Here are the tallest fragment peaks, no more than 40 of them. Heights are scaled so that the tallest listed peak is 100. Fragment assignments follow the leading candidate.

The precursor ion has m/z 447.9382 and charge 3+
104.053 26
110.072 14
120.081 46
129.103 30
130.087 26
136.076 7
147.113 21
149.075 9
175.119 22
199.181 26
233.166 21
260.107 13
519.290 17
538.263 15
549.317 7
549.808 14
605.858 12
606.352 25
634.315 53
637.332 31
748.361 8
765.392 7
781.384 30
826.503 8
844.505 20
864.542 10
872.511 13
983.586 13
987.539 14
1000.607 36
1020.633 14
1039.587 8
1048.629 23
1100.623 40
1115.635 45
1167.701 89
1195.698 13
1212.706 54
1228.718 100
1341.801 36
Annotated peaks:
120.081,F immonium
129.103,y1-H2O
130.087,y1-NH3
147.113,y1
199.181,a2
549.317,y9-H2O^2+
549.808,y9-NH3^2+
605.858,y10-H2O^2+
606.352,y10-NH3^2+
826.503,y7-H2O
844.505,y7
864.542,b7
983.586,y8-NH3
1000.607,y8
1020.633,a9
1048.629,b9
1115.635,y9
1167.701,a10
1195.698,b10
1228.718,y10
1341.801,p
Possible sequences: {"LIDRPLRPSFK": "99%"}
Formula: C62H104N18O15
Calculated mass: 1340.7929 Da
Precursor mass error: -0.1 ppm
Explained intensity: 60%
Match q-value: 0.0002
Protein's organism: Streptomyces rimosus
Precursor neutral mass: 1340.793 Da
Order taken from the database: P5-R7, P8-S9

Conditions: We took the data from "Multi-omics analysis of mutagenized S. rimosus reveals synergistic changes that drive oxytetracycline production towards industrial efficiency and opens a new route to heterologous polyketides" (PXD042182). Taxon: Streptomyces rimosus subsp. rimosus. The protease here was trypsin. Tandem mass spectra were obtained on Q Exactive HF. These are deconvoluted peaks, so an ion of higher charge, the precursor included, can appear at its 1+ m/z.